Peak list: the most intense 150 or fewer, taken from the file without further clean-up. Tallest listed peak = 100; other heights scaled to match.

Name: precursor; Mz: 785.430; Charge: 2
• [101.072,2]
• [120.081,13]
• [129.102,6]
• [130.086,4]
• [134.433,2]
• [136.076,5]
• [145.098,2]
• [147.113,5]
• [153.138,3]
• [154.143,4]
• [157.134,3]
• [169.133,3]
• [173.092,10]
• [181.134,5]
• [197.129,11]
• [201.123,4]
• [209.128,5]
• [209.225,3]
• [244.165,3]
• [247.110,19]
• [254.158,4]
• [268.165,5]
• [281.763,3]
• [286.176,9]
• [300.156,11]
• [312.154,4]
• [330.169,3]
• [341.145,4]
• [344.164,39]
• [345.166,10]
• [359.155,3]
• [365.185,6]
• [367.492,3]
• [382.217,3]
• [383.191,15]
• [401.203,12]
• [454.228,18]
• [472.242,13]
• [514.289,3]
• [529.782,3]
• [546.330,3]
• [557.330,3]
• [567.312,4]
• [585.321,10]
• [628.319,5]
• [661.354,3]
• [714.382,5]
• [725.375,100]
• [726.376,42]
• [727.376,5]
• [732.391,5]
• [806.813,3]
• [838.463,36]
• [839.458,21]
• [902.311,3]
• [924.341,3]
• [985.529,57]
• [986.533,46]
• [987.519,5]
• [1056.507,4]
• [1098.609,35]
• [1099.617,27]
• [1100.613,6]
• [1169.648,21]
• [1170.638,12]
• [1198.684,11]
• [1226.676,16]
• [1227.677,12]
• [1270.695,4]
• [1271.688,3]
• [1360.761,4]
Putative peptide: ADLTALFLPRQPPM
Probability: 99%
Mods: none | Molecular formula: C72H116N18O19S | Intensity explained: 70% | Cleavages seen: 9 of 13 | Source protein: Protein flightless-1 homolog (FLII, Q13045) | Protein positions: 875-888 | Taxon: Homo sapiens | Observed mass: 1568.845 Da
Assignments: imm. Q = 101.072, imm. F = 120.081, int TA-28 = 145.098, int TA = 173.092, y_2 = 247.110, int LTA-18 = 268.165, int LTA = 286.176, b_3 = 300.156, y_3 = 344.164, y_3 13C = 345.166, int PRQ = 382.217, b_4-18 = 383.191, b_4 = 401.203, b_5-18 = 454.228, b_5 = 472.242, a_6 = 557.330, b_6-18 = 567.312, b_6 = 585.321, y_5 = 628.319, b_7-18 = 714.382, y_6 = 725.375, y_6 13C = 726.376, y_6 13C2 = 727.376, b_7 = 732.391, y_7 = 838.463, y_8 = 985.529, y_8 13C = 986.533, y_10 = 1169.648, b_11 = 1226.676, b_11 13C = 1227.677, y_11 = 1270.695, y_11 13C = 1271.688

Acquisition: The sample derives from Homo sapiens. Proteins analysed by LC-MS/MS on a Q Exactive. Sample conditions: method: Q Exactive, LC-MS/MS. Peptides were fragmented with HCD.